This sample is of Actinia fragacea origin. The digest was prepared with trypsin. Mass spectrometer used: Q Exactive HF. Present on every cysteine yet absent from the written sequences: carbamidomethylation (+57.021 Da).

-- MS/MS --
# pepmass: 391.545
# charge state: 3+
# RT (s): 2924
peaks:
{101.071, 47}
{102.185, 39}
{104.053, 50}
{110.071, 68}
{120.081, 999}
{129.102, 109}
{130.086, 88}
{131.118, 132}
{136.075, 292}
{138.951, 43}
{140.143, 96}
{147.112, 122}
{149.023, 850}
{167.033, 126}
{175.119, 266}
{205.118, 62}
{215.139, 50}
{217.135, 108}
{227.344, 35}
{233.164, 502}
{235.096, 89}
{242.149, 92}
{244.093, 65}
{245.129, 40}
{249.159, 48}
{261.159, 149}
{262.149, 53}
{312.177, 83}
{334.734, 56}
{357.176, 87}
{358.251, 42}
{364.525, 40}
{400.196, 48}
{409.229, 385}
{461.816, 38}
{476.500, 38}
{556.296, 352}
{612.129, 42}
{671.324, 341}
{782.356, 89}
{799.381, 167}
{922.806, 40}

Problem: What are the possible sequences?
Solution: LFLQDFPHR - 99%

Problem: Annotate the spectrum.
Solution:
101.071	immonium Q
110.071	immonium H
120.081	immonium F
175.119	y1
205.118	y3²⁺
217.135	int. FP-CO
233.164	a2
242.149	int. LQ
244.093	int. QD
245.129	int. FP
261.159	b2
312.177	y2
357.176	int. LQD
400.196	y6²⁺
409.229	y3
556.296	y4
671.324	y5
782.356	y6-NH3
799.381	y6

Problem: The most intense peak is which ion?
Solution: m/z 120.081, ion immonium F, the immonium ion of phenylalanine.

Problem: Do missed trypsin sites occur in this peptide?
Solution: Missed sites: 0.

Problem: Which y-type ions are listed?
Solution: y1, y2, y3, y4, y5 and y6.